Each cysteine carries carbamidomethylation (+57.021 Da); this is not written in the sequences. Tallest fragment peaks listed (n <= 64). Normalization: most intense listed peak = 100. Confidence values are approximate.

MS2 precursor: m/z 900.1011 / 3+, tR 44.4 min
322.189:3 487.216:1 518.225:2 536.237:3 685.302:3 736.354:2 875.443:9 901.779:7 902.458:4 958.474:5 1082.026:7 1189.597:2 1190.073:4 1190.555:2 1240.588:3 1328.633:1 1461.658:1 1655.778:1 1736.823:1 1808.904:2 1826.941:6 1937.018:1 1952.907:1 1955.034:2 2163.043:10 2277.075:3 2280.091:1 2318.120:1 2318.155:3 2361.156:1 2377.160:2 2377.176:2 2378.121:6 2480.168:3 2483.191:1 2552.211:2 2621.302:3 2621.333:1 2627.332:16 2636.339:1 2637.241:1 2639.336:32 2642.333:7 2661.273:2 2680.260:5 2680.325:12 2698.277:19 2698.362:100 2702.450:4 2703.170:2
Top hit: FATTDPLSEKFPYNSTYAFQENK (fairly high, 90%)
Elemental formula: C124H176N28O40 | Intensity explained: 17% | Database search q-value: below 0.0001 | Order not shown by the fragments: F1-A2, T4-D5, P6-L7, S8-E9, K10-F11, P12-K23
Labelled peaks: {"y12": 1461.66, "y14 +KF": 1736.82, "y16 +SE": 1952.91, "y18 +PL": 2163.04, "y18++": 1082.03, "y20++ +TD": 1190.07, "y21 +T": 2480.17, "y21++": 1240.59, "b5": 536.24, "b5-H2O": 518.23, "precursor": 2698.28}

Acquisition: Species of origin: Chryseobacterium nematophagum. Conditions of this sample: material: culture supernatant (secreted proteins); time: overnight culture; extract: TCA precipitation. The proteins had been digested by trypsin. Acquisition was done on timsTOF HT.